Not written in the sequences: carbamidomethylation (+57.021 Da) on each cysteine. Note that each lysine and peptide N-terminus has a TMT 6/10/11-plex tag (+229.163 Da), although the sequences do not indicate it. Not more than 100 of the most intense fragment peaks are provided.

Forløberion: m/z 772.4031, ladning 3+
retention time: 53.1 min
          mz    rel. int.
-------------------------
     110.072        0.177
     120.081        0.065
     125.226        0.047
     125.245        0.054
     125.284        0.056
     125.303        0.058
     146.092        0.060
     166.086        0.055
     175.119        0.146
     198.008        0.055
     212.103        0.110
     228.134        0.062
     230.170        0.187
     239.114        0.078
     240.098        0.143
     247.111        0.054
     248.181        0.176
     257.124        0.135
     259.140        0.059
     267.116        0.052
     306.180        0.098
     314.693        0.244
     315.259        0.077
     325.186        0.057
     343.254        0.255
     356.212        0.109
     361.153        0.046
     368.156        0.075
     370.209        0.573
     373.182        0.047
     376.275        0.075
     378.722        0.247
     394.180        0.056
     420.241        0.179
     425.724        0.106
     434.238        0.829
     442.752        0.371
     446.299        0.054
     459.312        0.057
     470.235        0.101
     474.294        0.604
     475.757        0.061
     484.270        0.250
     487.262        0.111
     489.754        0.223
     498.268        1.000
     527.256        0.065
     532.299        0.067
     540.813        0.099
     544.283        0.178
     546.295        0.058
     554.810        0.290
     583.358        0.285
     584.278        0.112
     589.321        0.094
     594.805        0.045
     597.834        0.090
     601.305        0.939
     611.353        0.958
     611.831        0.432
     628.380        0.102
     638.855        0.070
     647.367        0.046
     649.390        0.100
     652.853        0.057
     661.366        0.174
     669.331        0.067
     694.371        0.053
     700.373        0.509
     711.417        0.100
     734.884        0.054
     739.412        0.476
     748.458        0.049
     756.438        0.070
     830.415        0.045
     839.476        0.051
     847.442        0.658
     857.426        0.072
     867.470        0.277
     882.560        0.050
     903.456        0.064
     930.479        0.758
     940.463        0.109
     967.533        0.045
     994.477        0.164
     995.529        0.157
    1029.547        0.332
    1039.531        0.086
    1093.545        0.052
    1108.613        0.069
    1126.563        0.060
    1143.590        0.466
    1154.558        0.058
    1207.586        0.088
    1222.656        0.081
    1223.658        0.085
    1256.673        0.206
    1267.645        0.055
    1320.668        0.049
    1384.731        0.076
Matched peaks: 175.119 -> y1 +R | 487.262 -> y4 +PNT | 544.283 -> y5 +G | 601.305 -> y6 +G | 700.373 -> y7 +V | 847.442 -> y8 +F | 994.477 -> y9 +M[Oxidation] | 1093.545 -> y10 +V | 1207.586 -> y11 +N | 1320.668 -> y12 +L | 343.254 -> b1 +L | 474.294 -> b2 +M | 611.353 -> b3 +H | 306.180 -> b3 2+ | 739.412 -> b4 +Q | 370.209 -> b4 2+ | 867.470 -> b5 +Q | 434.238 -> b5 2+ | 995.529 -> b6 +Q | 498.268 -> b6 2+ | 1108.613 -> b7 +L | 554.810 -> b7 2+ | 1222.656 -> b8 +N | 611.831 -> b8 2+ | 661.366 -> b9 2+ +V | 734.884 -> b10 2+ +M[Oxidation] | 259.140 -> y2-NH3 | 373.182 -> y3-NH3 | 470.235 -> y4-NH3 | 527.256 -> y5-NH3 | 584.278 -> y6-NH3 | 830.415 -> y8-NH3 | 930.479 -> y9-CH4SO | 1029.547 -> y10-CH4SO | 1143.590 -> y11-CH4SO | 1256.673 -> y12-CH4SO | 1384.731 -> y13-CH4SO | 425.724 -> b5-NH3 2+ | 489.754 -> b6-NH3 2+ | 546.295 -> b7-NH3 2+ | 652.853 -> b9-NH3 2+ | 315.259 -> a1 | 446.299 -> a2 | 583.358 -> a3 | 711.417 -> a4 | 839.476 -> a5 | 967.533 -> a6 | 212.103 -> internal PN | 228.134 -> internal LN | 247.111 -> internal VM[Oxidation] | 257.124 -> internal QQ | 361.153 -> internal NVM[Oxidation] | 394.180 -> internal VM[Oxidation]F | 110.072 -> imm(H) | 120.081 -> imm(F) | 230.170 -> intact tag | 1223.658 -> b8 M+1
Assignment: LMHQQQLNVM[Oxidation]FVGGPNTR 99%
Chemical formula: C97[13C]4H164N29[15N]O28S2
Precursor mass error: -0.1 ppm
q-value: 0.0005
Protein match: 3-hydroxyanthranilate 3,4-dioxygenase (HAAO, A0A8C5FWD2)
Organism: Gadus morhua
Stretches of unproven order: P15-T17

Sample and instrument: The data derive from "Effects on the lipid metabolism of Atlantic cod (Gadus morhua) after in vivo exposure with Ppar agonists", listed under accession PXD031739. The sample derives from Gadus morhua. Conditions of this sample: material: liver. Digestion of the proteins employed trypsin. The instrument was Q Exactive, and the fragmentation method was HCD.